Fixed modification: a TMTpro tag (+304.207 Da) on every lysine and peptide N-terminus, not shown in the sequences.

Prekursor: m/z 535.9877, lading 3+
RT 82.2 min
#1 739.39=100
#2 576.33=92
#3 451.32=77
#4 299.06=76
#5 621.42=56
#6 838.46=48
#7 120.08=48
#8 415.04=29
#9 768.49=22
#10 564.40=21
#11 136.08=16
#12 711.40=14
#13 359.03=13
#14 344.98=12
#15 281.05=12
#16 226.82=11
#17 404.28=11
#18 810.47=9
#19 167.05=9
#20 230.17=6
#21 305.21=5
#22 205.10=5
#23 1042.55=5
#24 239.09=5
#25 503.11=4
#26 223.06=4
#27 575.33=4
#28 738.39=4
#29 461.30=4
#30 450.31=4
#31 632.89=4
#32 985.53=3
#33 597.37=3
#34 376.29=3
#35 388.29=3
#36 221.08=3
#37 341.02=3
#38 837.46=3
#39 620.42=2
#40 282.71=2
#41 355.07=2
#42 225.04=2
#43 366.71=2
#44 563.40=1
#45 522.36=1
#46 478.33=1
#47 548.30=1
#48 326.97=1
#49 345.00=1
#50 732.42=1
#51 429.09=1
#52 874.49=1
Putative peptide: VGDYVFGLK - 0.99
Chemical formula: C64[13C]14H122N12[15N]4O19 | Precursor error: -0.7 ppm | Order taken from the database: none
Annotated peaks:
739.39 → b4
576.33 → b3
451.32 → y1
621.42 → y3
838.46 → b5
120.08 → immonium F
768.49 → y4
564.40 → y2
136.08 → immonium Y
711.40 → a4
404.28 → b1
810.47 → a5
305.21 → cleaved tag
205.10 → internal-FG
1042.55 → b7
461.30 → b2
985.53 → b6
376.29 → a1
282.71 → y2^2

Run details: The proteins were cleaved with trypsin. Data acquired on Orbitrap Fusion Lumos.